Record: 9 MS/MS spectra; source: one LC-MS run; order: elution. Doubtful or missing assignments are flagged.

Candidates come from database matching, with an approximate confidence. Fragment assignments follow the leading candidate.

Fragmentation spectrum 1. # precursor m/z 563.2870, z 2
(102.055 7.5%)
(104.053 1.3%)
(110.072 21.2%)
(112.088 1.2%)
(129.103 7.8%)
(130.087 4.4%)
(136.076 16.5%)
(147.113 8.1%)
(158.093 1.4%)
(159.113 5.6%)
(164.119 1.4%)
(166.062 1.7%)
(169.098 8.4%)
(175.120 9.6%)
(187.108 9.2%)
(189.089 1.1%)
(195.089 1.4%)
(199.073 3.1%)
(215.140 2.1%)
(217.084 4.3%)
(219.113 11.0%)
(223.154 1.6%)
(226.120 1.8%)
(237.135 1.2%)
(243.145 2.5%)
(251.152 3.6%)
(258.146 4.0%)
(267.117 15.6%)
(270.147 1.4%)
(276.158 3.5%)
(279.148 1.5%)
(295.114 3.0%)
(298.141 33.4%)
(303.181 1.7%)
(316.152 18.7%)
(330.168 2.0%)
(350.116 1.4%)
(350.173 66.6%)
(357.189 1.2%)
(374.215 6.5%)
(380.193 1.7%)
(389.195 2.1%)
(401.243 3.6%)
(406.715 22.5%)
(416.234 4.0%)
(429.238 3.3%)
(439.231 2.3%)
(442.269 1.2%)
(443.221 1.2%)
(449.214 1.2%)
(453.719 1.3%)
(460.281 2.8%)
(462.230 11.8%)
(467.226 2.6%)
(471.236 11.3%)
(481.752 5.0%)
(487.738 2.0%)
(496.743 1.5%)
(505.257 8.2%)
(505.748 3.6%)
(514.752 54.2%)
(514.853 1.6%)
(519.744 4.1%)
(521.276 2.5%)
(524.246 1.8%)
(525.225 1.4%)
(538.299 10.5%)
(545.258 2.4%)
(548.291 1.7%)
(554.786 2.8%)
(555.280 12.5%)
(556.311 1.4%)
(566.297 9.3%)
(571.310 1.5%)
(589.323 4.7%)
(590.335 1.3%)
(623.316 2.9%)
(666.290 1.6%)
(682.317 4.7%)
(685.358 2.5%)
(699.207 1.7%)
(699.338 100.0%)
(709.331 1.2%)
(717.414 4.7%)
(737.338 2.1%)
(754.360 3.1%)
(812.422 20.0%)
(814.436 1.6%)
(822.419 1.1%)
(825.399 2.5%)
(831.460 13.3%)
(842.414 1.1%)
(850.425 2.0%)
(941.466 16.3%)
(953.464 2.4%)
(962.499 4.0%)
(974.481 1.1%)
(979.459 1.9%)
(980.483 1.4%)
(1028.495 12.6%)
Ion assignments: 147.113 y1, 276.158 y2, 460.281 y4, 589.323 y5, 717.414 y6, 831.460 y7, 416.234 y7(2+), 962.499 y8, 481.752 y8(2+), 295.114 b2, 666.290 b5, 737.338 b6, 850.425 b7, 979.459 b8, 129.103 y1-H2O, 130.087 y1-NH3, 258.146 y2-H2O, 442.269 y4-H2O, 571.310 y5-H2O, 814.436 y7-NH3, 267.117 a2, 822.419 a7, 102.055 Imm-E, 104.053 Imm-M, 136.076 Imm-Y
Best candidate: YMNKEALEK - 0.98

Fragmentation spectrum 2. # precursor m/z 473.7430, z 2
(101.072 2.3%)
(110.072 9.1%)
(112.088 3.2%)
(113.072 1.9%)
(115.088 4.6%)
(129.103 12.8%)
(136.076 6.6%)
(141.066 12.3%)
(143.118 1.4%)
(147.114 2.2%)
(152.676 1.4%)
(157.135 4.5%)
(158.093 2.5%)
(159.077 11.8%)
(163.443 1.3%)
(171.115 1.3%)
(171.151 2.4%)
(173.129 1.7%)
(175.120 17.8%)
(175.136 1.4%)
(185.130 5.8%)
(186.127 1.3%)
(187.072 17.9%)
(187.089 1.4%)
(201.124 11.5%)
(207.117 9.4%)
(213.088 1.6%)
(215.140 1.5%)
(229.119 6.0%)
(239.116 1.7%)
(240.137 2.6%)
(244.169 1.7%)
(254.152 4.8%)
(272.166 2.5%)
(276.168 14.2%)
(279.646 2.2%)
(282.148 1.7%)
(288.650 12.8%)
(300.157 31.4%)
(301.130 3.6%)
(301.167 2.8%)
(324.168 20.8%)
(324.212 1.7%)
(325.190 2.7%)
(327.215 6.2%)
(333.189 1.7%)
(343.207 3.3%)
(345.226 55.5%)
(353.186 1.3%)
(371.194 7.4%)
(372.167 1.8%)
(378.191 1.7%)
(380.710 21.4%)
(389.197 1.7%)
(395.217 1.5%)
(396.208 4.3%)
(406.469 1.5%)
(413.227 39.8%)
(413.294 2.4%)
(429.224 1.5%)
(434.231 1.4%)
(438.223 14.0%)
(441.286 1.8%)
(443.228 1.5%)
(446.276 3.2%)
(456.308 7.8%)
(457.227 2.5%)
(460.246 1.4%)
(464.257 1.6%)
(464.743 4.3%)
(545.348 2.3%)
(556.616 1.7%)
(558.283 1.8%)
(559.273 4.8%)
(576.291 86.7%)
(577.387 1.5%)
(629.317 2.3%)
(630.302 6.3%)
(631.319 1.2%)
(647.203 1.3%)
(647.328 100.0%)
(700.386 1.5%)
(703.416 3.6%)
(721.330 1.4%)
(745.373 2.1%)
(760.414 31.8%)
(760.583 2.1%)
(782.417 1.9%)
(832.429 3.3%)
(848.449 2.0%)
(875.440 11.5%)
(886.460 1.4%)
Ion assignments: 175.120 y1, 276.168 y2, 413.227 y3, 576.291 y4, 288.650 y4(2+), 647.328 y5, 324.168 y5(2+), 760.414 y6, 380.710 y6(2+), 875.440 y7, 438.223 y7(2+), 187.072 b2, 300.157 b3, 371.194 b4, 158.093 y1-NH3, 395.217 y3-H2O, 558.283 y4-H2O, 279.646 y4-H2O(2+), 629.317 y5-H2O, 630.302 y5-NH3, 282.148 b3-H2O, 353.186 b4-H2O, 159.077 a2, 157.135 int. LA-CO, 185.130 int. LA, 201.124 int. DL-CO, 229.119 int. DL, 239.116 int. HT, 301.130 int. YH, 372.167 int. AYH, 110.072 Imm-H, 112.088 Imm-R-NH3, 136.076 Imm-Y
Best candidate: ADLAYHTR - 0.99

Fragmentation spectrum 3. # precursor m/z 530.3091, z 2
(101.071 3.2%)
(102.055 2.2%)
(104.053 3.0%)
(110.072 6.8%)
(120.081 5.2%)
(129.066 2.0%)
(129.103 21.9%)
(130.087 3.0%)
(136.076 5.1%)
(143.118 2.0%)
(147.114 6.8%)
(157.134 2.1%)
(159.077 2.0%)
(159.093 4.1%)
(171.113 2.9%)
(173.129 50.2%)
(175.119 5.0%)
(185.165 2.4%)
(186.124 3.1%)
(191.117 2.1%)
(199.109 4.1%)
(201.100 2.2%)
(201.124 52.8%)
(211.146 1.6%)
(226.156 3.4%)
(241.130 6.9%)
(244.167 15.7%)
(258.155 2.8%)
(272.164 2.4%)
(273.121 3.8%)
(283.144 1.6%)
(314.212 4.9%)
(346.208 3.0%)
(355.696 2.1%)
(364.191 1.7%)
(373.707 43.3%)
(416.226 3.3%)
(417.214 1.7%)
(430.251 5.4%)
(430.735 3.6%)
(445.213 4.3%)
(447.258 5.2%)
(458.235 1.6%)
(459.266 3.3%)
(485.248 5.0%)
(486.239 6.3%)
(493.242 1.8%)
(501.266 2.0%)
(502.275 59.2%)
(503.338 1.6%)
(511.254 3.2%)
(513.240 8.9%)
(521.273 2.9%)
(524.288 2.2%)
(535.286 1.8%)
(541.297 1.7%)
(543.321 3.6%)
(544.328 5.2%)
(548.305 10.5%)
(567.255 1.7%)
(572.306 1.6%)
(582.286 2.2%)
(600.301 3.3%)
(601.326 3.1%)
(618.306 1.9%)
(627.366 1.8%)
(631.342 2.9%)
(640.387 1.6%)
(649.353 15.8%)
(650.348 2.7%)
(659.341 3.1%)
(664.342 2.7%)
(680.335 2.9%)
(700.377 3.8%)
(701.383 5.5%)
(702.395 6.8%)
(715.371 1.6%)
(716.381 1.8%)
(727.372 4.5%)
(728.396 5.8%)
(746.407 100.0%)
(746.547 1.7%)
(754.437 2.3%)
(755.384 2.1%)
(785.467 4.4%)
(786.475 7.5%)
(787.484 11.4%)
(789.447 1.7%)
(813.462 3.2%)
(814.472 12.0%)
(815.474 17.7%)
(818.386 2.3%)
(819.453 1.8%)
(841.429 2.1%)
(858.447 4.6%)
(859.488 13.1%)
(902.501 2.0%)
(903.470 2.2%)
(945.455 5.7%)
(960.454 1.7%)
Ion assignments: 147.114 y1, 346.208 y4, 447.258 y5, 548.305 y6, 649.353 y7, 746.407 y8, 373.707 y8(2+), 859.488 y9, 430.251 y9(2+), 201.124 b2, 314.212 b3, 129.103 y1-H2O, 130.087 y1-NH3, 272.164 y3-NH3, 631.342 y7-H2O, 728.396 y8-H2O, 173.129 a2, 101.071 int. GA-CO, 129.066 int. GA, 159.077 int. TG, 171.113 int. PT-CO, 199.109 int. PT, 211.146 int. IP
Best candidate: SIIPTTTGAAK - 0.99

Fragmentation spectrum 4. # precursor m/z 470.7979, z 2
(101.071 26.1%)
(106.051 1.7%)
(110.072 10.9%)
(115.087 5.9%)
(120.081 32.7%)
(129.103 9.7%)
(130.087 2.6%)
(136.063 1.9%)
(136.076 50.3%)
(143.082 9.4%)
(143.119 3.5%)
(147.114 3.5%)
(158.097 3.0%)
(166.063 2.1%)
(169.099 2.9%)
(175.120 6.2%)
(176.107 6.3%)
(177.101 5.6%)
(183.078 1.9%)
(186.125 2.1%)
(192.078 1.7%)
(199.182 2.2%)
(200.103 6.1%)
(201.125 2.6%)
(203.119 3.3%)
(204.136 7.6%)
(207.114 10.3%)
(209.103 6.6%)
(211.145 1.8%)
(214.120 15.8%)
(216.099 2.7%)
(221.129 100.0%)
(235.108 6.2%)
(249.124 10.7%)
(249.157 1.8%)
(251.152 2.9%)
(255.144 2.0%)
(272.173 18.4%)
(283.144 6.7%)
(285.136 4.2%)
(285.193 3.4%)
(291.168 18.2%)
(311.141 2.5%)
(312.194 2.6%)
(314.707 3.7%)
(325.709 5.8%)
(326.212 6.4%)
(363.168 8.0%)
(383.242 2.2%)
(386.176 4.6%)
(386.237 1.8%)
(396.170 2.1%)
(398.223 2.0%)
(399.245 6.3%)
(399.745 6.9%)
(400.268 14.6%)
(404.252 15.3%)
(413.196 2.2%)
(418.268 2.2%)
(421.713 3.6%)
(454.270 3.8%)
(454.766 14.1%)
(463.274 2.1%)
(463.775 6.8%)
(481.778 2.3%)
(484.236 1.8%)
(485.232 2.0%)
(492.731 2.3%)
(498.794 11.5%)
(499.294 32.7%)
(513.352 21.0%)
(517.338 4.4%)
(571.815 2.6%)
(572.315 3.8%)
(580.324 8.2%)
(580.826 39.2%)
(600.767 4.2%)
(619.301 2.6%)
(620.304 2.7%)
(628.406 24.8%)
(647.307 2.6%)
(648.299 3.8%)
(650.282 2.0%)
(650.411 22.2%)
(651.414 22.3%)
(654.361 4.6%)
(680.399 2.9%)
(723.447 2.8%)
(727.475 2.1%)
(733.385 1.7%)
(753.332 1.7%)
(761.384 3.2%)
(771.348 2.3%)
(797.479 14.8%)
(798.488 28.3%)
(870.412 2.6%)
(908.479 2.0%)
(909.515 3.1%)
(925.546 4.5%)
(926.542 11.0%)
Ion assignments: 147.114 y1, 204.136 y2, 418.268 y4, 628.406 y6, 314.707 y6(2+), 727.475 y7, 143.082 b2, 214.120 b3, 129.103 y1-H2O, 130.087 y1-NH3, 115.087 a2, 186.125 a3
Best candidate: AAAVPLTLGK - 0.75

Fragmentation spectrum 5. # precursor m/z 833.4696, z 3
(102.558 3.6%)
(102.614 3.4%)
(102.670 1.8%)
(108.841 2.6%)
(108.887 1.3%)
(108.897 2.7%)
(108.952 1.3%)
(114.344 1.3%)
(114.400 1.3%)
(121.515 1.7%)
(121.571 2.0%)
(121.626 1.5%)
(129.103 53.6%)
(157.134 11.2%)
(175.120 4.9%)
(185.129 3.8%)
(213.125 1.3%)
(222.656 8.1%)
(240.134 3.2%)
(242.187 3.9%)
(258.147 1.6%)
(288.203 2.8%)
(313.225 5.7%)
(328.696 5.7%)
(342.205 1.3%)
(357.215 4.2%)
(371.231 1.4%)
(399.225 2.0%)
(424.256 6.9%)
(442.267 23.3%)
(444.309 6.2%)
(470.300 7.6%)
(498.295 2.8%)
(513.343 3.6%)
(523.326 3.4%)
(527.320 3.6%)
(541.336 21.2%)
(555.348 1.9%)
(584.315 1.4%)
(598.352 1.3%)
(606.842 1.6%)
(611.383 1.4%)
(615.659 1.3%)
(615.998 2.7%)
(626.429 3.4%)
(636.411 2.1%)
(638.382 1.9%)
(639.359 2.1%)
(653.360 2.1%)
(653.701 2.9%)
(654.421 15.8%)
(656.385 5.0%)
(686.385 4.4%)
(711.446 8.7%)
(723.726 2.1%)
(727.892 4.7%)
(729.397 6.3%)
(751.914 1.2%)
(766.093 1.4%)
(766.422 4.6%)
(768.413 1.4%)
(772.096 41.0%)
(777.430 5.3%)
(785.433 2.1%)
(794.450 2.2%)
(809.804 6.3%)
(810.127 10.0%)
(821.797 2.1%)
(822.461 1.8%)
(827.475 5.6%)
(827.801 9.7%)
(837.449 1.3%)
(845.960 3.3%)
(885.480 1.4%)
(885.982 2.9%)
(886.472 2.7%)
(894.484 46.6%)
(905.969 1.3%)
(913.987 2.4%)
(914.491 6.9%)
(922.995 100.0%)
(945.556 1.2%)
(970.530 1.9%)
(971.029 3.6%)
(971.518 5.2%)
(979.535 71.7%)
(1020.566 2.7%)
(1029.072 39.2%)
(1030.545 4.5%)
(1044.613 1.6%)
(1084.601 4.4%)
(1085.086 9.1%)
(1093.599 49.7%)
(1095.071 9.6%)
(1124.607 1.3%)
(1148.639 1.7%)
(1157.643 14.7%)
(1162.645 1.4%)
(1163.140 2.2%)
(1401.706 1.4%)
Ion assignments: 175.120 y1, 288.203 y2, 444.309 y3, 222.656 y3(2+), 656.385 y5, 328.696 y5(2+), 785.433 y6, 1084.601 y9, 606.842 y11(2+), 885.982 y16(2+), 914.491 y17(2+), 971.029 y18(2+), 1085.086 y20(2+), 723.726 y20(3+), 766.422 y21(3+), 1020.566 b10, 1157.643 b11, 638.382 y5-H2O, 639.359 y5-NH3, 768.413 y6-NH3, 1124.607 y10-NH3, 905.969 y17-NH3(2+)
Best candidate: SLKEVLGGHVHQAGSLVEPDRLR as its M+1 isotope - 0.90

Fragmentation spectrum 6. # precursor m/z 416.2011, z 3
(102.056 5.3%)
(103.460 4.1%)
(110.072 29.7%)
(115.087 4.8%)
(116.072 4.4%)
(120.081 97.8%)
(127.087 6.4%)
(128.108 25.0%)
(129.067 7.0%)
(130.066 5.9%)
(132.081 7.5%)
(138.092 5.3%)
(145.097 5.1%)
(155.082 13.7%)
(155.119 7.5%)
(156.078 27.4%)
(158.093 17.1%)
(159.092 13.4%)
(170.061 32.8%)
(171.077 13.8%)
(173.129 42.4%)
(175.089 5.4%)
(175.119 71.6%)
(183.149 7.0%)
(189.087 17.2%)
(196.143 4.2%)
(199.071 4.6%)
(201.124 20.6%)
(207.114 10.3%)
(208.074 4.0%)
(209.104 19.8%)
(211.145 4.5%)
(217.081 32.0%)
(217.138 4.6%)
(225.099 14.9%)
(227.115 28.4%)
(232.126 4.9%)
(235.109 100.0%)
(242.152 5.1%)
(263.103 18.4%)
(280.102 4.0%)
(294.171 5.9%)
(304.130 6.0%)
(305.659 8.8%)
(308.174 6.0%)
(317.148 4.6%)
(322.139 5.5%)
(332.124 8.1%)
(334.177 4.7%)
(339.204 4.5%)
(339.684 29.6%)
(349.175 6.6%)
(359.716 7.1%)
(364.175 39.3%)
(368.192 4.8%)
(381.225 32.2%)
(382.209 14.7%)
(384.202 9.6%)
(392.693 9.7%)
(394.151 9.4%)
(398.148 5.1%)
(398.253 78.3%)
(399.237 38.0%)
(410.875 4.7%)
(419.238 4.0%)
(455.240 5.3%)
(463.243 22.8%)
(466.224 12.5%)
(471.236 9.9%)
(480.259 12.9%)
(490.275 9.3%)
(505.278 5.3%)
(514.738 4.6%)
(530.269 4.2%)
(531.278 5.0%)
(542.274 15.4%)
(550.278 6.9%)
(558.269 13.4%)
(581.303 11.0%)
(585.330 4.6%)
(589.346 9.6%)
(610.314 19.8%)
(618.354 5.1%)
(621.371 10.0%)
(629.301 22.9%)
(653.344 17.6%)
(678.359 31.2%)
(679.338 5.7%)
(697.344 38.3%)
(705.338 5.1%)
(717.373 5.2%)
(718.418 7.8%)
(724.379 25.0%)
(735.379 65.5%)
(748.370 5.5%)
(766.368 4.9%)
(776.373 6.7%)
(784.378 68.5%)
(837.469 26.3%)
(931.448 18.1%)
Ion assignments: 156.078 y1, 227.115 y2, 364.175 y3, 463.243 y4, 232.126 y4(2+), 610.314 y5, 305.659 y5(2+), 697.344 y6, 349.175 y6(2+), 784.378 y7, 392.693 y7(2+), 931.448 y8, 466.224 y8(2+), 201.124 b2, 209.104 y2-H2O, 679.338 y6-H2O, 766.368 y7-H2O, 514.738 y9-H2O(2+), 173.129 a2, 304.130 int. FSS-H2O, 308.174 int. VHA, 322.139 int. FSS, 334.177 int. SFV, 384.202 int. FVH, 455.240 int. FVHA, 471.236 int. SFVH, 110.072 Imm-H, 120.081 Imm-F
Best candidate: VTDFSSFVHAH - 0.99

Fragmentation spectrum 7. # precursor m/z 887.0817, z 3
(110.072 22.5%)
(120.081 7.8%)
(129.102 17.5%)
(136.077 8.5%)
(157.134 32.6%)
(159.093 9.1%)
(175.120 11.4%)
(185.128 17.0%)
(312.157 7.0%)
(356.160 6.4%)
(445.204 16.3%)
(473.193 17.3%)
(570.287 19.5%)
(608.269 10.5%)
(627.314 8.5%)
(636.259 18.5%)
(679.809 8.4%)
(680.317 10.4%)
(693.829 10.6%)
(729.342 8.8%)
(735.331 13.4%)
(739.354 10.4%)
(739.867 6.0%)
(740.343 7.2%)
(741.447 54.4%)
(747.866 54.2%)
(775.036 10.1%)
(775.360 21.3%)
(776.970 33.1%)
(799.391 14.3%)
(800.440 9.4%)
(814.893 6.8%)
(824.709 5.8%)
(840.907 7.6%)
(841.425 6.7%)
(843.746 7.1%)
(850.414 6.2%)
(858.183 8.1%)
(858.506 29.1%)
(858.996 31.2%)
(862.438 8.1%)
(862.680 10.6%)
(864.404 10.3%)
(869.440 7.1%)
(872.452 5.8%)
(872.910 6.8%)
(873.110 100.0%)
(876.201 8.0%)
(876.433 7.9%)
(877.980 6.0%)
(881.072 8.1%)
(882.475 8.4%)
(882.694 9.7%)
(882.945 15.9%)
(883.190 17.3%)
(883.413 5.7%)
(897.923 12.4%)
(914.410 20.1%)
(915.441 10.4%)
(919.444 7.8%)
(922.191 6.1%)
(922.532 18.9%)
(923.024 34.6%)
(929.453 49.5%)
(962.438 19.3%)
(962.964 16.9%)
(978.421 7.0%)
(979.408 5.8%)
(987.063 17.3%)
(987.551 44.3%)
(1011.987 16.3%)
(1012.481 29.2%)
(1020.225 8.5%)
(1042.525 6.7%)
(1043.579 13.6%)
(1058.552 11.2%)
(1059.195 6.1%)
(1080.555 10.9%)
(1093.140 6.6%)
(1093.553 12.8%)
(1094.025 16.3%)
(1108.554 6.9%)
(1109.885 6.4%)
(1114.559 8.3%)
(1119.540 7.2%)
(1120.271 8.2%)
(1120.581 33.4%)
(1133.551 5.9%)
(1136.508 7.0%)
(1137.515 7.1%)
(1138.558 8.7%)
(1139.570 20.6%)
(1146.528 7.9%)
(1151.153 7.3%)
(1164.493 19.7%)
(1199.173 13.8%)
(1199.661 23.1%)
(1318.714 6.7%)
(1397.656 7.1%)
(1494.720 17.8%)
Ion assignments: 175.120 y1, 799.391 y6, 914.410 y7, 1042.525 y8, 1139.570 y9, 570.287 y9(2+), 627.314 y10(2+), 1397.656 y12, 1494.720 y13, 747.866 y13(2+), 840.907 y14(2+), 897.923 y16(2+), 962.438 y17(2+), 1011.987 y18(2+), 775.036 y20(3+), 473.193 b4, 636.259 b5, 735.331 b6, 978.421 b9, 1164.493 b10, 872.910 b16(2+), 739.354 y13-NH3(2+), 445.204 a4, 608.269 a5, 1136.508 a10, 881.072 precursor-NH3(3+), 356.160 int. PGSN, 110.072 Imm-H, 120.081 Imm-F, 136.077 Imm-Y, 159.093 Imm-W, 1012.481 y18(2+) M+1, 1137.515 a10 M+1
Best candidate: MGFHYVEGGWPGSNPKDMAFFQR as its M+1 isotope - 0.99

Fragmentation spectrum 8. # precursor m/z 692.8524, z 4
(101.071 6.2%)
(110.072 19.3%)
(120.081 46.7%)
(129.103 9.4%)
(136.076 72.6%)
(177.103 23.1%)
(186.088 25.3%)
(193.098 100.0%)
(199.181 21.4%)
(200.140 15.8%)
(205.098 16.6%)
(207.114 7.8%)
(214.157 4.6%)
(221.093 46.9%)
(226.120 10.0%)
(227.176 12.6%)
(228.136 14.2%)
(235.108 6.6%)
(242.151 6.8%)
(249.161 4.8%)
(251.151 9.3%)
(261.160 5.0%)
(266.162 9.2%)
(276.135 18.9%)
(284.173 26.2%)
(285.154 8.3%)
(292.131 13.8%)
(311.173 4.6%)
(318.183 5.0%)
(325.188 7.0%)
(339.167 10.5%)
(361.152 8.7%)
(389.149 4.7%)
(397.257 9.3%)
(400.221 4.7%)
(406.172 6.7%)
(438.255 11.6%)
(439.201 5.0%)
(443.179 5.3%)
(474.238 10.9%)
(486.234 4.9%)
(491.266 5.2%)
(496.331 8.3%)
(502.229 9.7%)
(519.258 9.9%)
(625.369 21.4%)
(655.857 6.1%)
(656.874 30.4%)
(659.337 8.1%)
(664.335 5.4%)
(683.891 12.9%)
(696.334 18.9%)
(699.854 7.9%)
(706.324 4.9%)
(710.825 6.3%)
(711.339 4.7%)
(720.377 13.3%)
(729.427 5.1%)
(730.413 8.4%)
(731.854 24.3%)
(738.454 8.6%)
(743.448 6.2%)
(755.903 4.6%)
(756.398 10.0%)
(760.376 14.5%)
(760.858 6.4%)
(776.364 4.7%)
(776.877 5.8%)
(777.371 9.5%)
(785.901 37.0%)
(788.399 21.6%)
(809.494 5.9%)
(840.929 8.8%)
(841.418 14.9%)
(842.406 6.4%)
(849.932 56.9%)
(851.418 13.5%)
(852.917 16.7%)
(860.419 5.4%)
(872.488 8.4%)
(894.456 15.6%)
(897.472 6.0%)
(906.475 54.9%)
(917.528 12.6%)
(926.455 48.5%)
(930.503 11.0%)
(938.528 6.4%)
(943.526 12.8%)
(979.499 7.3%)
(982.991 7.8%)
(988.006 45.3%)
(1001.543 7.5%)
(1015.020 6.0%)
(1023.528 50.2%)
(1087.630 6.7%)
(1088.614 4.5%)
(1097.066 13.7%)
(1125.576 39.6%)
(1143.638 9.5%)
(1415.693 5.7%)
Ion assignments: 284.173 y2, 397.257 y3, 496.331 y4, 625.369 y5, 738.454 y6, 809.494 y7, 938.528 y8, 655.857 y11(2+), 720.377 y12(2+), 785.901 y13(2+), 849.932 y14(2+), 906.475 y15(2+), 988.006 y16(2+), 1023.528 y17(2+), 1097.066 y18(2+), 1125.576 y19(2+), 788.399 y20(3+), 221.093 b2, 292.131 b3, 406.172 b4, 519.258 b5, 129.103 y1-H2O, 266.162 y2-H2O, 776.877 y13-H2O(2+), 840.929 y14-H2O(2+), 841.418 y14-NH3(2+), 897.472 y15-H2O(2+), 979.499 y16-NH3(2+), 1015.020 y17-NH3(2+), 389.149 b4-NH3, 502.229 b5-NH3, 706.324 b7-NH3, 776.364 b8-H2O, 777.371 b8-NH3, 193.098 a2, 491.266 a5, 177.103 int. GF-CO, 186.088 int. AN, 200.140 int. NL-CO, 205.098 int. GF, 207.114 int. YA-CO, 214.157 int. LQ-CO, 228.136 int. NL, 235.108 int. YA, 242.151 int. LQ, 251.151 int. LH, 276.135 int. GFA, 318.183 int. LGF, 439.201 int. GFAY, 101.071 Imm-Q, 110.072 Imm-H, 120.081 Imm-F, 136.076 Imm-Y
Best candidate: GYANLGFAYLQMEK(fo)TDEAIEVLHK - 0.55; GYANLGFAYLQMEKT(fo)DEAIEVLHK - 0.35

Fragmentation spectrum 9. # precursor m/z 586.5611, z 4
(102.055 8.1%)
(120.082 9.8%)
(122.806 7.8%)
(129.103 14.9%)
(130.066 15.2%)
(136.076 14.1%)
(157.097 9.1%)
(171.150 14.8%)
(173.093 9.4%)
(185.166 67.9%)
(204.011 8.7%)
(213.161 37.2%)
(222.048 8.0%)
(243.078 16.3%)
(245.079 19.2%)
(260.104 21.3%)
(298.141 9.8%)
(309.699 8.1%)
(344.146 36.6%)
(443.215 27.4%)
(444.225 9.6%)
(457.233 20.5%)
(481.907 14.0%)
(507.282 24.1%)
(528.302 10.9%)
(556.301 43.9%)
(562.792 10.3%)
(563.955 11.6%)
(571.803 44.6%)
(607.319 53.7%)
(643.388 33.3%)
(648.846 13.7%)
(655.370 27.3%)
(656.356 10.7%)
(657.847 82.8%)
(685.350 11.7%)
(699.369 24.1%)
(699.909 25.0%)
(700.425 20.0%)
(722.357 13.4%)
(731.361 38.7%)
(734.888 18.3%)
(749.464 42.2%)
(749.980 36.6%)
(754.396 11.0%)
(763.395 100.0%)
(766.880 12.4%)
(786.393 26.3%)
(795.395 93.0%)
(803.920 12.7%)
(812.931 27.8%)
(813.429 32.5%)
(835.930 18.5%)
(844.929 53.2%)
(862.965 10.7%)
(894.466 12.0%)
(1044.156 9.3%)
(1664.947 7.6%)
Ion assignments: 507.282 y8(2+), 571.803 y9(2+), 607.319 y10(2+), 657.847 y11(2+), 731.361 y12(2+), 766.880 y13(2+), 795.395 y14(2+), 844.929 y15(2+), 894.466 y16(2+), 213.161 b2, 457.233 b4, 556.301 b5, 655.370 b6, 562.792 y9-H2O(2+), 648.846 y11-H2O(2+), 699.369 y12-CH4SO(2+), 722.357 y12-H2O(2+), 734.888 y13-CH4SO(2+), 763.395 y14-CH4SO(2+), 786.393 y14-H2O(2+), 812.931 y15-CH4SO(2+), 835.930 y15-H2O(2+), 185.166 a2, 528.302 a5, 129.103 int. VG-CO, 157.097 int. VG, 173.093 int. TA, 245.079 int. ED, 344.146 int. VED, 443.215 int. VEDV, 102.055 Imm-E, 120.082 Imm-F, 136.076 Imm-Y, 813.429 y15-CH4SO(2+) M+1
Best candidate: LVEDVVVGAM(ox)TAESALSYFR(me)R - 0.55; LVEDVVVGAM(ox)TAE(me)SALSYFRR - 0.10; LVEDVVVGAM(ox)TAESALSYFRR(me) - 0.05

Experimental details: The biological material was derived from Desulfofundulus sp. TPOSR. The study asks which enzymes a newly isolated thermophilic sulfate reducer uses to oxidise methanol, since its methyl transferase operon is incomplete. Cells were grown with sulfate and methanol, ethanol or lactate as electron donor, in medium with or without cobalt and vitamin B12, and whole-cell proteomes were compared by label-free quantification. Peptides were generated by digestion with trypsin. MS instrument: Orbitrap Exploris 480 | fragmentation: HCD.